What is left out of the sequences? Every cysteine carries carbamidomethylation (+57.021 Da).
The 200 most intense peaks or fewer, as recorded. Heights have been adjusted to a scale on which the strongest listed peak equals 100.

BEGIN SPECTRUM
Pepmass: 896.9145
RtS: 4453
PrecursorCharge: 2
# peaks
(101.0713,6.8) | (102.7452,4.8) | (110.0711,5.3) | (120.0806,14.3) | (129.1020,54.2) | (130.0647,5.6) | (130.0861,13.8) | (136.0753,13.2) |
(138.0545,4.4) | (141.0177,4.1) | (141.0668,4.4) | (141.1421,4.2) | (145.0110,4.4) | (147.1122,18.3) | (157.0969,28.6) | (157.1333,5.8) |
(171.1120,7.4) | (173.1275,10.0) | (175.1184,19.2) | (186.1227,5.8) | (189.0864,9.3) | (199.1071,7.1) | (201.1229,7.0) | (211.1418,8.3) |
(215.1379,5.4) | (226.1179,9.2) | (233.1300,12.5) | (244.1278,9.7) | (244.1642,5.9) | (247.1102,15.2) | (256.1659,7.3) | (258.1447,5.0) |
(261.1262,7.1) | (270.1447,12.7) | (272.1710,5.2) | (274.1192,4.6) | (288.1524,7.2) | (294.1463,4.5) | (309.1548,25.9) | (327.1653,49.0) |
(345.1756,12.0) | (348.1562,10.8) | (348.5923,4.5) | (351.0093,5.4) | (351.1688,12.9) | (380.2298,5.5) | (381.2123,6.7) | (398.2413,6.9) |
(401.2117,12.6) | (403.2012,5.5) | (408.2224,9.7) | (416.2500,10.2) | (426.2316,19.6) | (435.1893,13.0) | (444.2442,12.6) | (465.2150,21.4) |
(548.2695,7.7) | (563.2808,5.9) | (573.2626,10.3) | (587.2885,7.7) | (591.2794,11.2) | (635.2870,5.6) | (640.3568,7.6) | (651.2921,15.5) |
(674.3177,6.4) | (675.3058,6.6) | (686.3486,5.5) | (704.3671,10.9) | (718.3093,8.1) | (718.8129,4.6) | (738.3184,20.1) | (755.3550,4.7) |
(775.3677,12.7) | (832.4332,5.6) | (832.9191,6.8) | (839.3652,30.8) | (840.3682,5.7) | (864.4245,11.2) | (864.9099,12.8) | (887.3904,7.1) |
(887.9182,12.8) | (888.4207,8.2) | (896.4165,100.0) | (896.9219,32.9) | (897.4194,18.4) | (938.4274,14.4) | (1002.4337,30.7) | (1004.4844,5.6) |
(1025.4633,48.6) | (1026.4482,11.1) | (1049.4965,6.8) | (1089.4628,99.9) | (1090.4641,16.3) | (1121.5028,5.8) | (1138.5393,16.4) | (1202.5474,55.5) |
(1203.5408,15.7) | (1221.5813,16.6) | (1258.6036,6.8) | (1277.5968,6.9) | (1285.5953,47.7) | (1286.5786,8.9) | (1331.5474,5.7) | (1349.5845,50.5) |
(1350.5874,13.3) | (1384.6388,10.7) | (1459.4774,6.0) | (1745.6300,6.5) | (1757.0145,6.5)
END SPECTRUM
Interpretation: GVSTVM(ox)ISYTSWNGM(ox)K
How sure: 99%
Molecular formula: C77H121N19O26S2
Theoretical neutral mass: 1791.8172 Da
Bond coverage: 14 of 15
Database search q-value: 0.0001
Measured neutral mass: 1791.814 Da
Order not shown by the fragments: G1-V2
Assignments: {"147.1122": "y1 +K", "294.1463": "y2 +M(ox)", "351.1688": "y3 +G", "465.2150": "y4 +N", "651.2921": "y5 +W", "738.3184": "y6 +S", "839.3652": "y7 +T", "1002.4337": "y8 +Y", "1089.4628": "y9 +S", "1202.5474": "y10 +I", "1349.5845": "y11 +M(ox)", "157.0969": "b2 +GV", "244.1278": "b3 +S", "345.1756": "b4 +T", "444.2442": "b5 +V", "591.2794": "b6 +M(ox)", "704.3671": "b7 +I", "130.0861": "y1-NH3", "401.2117": "y4-CH4SO", "587.2885": "y5-CH4SO", "775.3677": "y7-CH4SO", "1025.4633": "y9-CH4SO", "226.1179": "b3-H2O", "327.1653": "b4-H2O", "426.2316": "b5-H2O", "573.2626": "b6-H2O", "686.3486": "b7-H2O", "129.1020": "a2", "416.2500": "a5", "563.2808": "a6", "864.9099": "precursor-CH4SO++", "173.1275": "internal-TV-CO", "189.0864": "internal-ST", "201.1229": "internal-TV", "233.1300": "internal-M(ox)I-CO", "247.1102": "internal-VM(ox)", "261.1262": "internal-M(ox)I", "270.1447": "internal-VST-H2O", "274.1192": "internal-SW", "288.1524": "internal-VST", "348.1562": "internal-TVM(ox)", "435.1893": "internal-STVM(ox)", "136.0753": "immonium Y", "840.3682": "y7 isotope", "1090.4641": "y9 isotope", "1203.5408": "y10 isotope", "1350.5874": "y11 isotope"}

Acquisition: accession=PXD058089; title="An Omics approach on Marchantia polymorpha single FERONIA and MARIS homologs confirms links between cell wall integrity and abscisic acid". Organism: Marchantia polymorpha. Digestion: trypsin. The spectra come from Q Exactive Plus, and fragmentation was by HCD.